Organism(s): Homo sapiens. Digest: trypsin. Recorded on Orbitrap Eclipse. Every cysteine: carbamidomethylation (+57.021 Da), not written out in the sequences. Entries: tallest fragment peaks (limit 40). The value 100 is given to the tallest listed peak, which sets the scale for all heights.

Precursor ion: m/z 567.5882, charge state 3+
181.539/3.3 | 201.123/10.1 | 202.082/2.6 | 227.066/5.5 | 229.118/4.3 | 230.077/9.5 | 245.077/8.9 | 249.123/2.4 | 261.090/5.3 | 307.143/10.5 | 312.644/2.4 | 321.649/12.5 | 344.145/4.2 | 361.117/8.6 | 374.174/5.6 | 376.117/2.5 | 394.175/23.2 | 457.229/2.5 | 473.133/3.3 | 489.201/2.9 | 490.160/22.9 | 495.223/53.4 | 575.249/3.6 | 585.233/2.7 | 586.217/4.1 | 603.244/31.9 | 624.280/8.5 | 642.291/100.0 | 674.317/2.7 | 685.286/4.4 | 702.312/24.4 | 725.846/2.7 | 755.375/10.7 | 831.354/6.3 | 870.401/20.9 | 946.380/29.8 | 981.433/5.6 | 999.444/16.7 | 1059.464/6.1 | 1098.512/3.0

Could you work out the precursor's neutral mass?
Mass (neutral) 1699.743 Da, computed as (m/z − 1.00728) × 3.

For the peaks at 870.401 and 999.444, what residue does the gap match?
Spacing 129.043 -> glutamate (E), residue mass 129.043.

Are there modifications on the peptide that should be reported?
No, none to report.

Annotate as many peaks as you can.
y2 = 307.143 | y3 = 394.175 | y4 = 495.223 | y5 = 642.291 | y5 2+ = 321.649 | y6 = 755.375 | y7 = 870.401 | y8 = 999.444 | y9 = 1098.512 | b2 = 230.077 | b3 = 361.117 | b4 = 490.160 | b5 = 603.244 | b6 = 702.312 | b7 = 831.354 | b8 = 946.380 | b9 = 1059.464 | y5-H2O = 624.280 | y5-H2O 2+ = 312.644 | y8-H2O = 981.433 | b4-NH3 = 473.133 | b5-H2O = 585.233 | b5-NH3 = 586.217 | b6-NH3 = 685.286 | a2 = 202.082 | a5 = 575.249 | a6 = 674.317 | int VE-CO = 201.123 | int ED-H2O = 227.066 | int VE = 229.118 | int ED = 245.077 | int FT = 249.123 | int ME = 261.090 | int VED = 344.145 | int MEL = 374.174 | int DME = 376.117 | int LVED = 457.229 | int DMEL = 489.201

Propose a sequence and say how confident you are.
NDMELVEDIFTSCK
Assignment confidence: 99%
Close rivals: none in contention